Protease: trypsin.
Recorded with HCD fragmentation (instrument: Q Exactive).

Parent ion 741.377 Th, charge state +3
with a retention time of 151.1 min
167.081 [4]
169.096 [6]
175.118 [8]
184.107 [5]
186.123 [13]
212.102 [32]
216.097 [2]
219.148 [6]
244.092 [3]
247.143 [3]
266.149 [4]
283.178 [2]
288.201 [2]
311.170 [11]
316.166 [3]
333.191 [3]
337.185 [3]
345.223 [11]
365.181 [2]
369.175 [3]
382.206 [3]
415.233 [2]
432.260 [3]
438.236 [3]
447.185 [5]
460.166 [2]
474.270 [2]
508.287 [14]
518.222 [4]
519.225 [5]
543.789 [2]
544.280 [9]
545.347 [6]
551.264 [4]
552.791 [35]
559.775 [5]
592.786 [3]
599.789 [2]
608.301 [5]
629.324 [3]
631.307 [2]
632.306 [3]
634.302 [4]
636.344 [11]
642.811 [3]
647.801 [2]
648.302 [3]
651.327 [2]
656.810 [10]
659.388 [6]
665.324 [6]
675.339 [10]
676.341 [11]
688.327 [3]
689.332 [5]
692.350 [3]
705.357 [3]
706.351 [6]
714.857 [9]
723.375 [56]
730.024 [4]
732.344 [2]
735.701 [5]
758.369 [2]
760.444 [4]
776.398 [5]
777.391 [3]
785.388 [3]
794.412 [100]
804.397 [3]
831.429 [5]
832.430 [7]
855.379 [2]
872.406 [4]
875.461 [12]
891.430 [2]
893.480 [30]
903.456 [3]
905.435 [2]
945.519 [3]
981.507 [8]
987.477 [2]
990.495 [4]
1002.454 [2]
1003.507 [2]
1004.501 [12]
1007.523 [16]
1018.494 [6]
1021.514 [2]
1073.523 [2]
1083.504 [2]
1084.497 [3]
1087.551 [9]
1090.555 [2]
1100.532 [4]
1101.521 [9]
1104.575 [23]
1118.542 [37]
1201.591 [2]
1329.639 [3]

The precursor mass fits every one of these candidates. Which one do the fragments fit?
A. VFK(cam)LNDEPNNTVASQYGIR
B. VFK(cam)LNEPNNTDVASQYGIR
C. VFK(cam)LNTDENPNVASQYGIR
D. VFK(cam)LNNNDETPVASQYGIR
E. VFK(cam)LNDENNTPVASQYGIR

The answer is C. Count of matched b and y ions: 16 for A, 15 for B, 24 for C, 15 for D and 16 for E.

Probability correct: 85%
Fragment annotation: y1 = 175.118, y2 = 288.201, y3 = 345.223, y4 = 508.287, y5 = 636.344, y6 = 723.375, y7 = 794.412, y8 = 893.480, y9 = 1007.523, y10 = 1104.575, y10²⁺ = 552.791, b2 = 247.143, b3 = 432.260, b4 = 545.347, b5 = 659.388, b7 = 875.461, b7²⁺ = 438.236, b8 = 1004.501, b9 = 1118.542, b9²⁺ = 559.775, b10²⁺ = 608.301, b11 = 1329.639, b11²⁺ = 665.324, b12²⁺ = 714.857, y6-NH3 = 706.351, y7-H2O = 776.398, y7-NH3 = 777.391, y9-NH3 = 990.495, y10-NH3 = 1087.551, y10-H2O²⁺ = 543.789, y10-NH3²⁺ = 544.280, y11-NH3 = 1201.591, b3-NH3 = 415.233, b8-NH3 = 987.477, b9-H2O = 1100.532, b9-NH3 = 1101.521, b9-NH3²⁺ = 551.264, b10-NH3²⁺ = 599.789, b11-NH3²⁺ = 656.810, a2 = 219.148, a9 = 1090.555, prec-NH3³⁺ = 735.701, NP-CO internal = 184.107, NP internal = 212.102, NT internal = 216.097, EN internal = 244.092, PNV internal = 311.170, FK(cam) internal = 333.191, PNVA internal = 382.206, NTDE internal = 460.166